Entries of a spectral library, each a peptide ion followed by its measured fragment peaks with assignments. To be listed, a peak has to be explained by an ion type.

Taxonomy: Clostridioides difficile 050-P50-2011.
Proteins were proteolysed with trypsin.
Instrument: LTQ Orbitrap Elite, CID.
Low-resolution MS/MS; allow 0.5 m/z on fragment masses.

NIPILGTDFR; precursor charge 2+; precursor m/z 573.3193
<pre>
459.83; 100 [y8++]
918.51; 75 [y8]
919.48; 25 [y8 iso1]
200.09; 14 [a2]
228.07; 10 [b2]
551.34; 9 [b5]
595.30; 9 [y5]
708.35; 6 [y6]
322.14; 4 [y2]
596.32; 3 [y5 iso1]
534.41; 2 [b5-NH3]
552.45; 2 [b5 iso1]
</pre>
Reliability: 99%

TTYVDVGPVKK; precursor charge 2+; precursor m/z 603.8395
<pre>
502.98; 100 [y9++]
594.56; 78 [precursor-H2O++]
742.46; 53 [y7]
841.54; 48 [y8]
1004.59; 44 [y9]
627.39; 39 [y6]
528.35; 33 [y5]
580.34; 26 [b5]
348.24; 24 [b3-H2O]
743.44; 23 [y7 iso1]
932.39; 22 [b9]
628.44; 17 [y6 iso1]
1005.64; 17 [y9 iso1]
933.51; 16 [b9 iso1]
471.44; 16 [y4]
842.61; 15 [y8 iso1]
529.33; 11 [y5 iso1]
553.51; 11 [y10++]
581.14; 10 [b5 iso1]
</pre>
Reliability: 99%

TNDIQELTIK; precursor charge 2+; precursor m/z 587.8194
<pre>
578.50; 100 [precursor-H2O++]
572.58; 54 [b5]
796.36; 48 [b7-H2O]
959.63; 31 [y8]
731.35; 27 [y6]
814.60; 17 [b7]
573.42; 16 [b5 iso1]
331.18; 14 [b3]
</pre>
Reliability: 95%